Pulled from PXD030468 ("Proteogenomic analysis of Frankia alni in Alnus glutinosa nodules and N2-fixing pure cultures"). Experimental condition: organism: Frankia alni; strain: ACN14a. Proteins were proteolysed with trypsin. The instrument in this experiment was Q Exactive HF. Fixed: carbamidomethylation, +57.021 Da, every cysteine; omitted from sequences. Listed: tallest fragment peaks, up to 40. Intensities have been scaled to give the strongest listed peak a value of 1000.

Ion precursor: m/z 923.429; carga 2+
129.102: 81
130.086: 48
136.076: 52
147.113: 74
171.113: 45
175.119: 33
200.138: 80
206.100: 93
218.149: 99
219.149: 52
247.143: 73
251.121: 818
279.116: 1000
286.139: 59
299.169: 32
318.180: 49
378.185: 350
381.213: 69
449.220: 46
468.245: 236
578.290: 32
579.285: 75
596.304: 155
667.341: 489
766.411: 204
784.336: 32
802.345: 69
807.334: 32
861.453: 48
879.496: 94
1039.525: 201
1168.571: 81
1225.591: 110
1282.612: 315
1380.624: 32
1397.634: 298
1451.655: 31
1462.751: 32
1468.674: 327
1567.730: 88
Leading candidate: MFVADGGECLVAQSYAK (prob. 99%)
Modified residues: only the fixed ones; Formula: C80H124N20O26S2; Matched intensity: 94%; Order not shown by the fragments: M1-F2
Fragment annotation: 129.102: y1-H2O | 130.086: y1-NH3 | 136.076: immonium Y | 147.113: y1 | 171.113: int VA | 200.138: y2-H2O | 218.149: y2 | 219.149: int FV-CO | 247.143: int FV | 251.121: a2 | 279.116: b2 | 286.139: int VAD | 299.169: int VAQ | 318.180: int FVA | 378.185: b3 | 381.213: y3 | 449.220: b4 | 468.245: y4 | 578.290: y5-H2O | 596.304: y5 | 667.341: y6 | 766.411: y7 | 807.334: b8 | 879.496: y8 | 1039.525: y9 | 1168.571: y10 | 1225.591: y11 | 1282.612: y12 | 1380.624: y13-NH3 | 1397.634: y13 | 1451.655: y14-NH3 | 1468.674: y14 | 1567.730: y15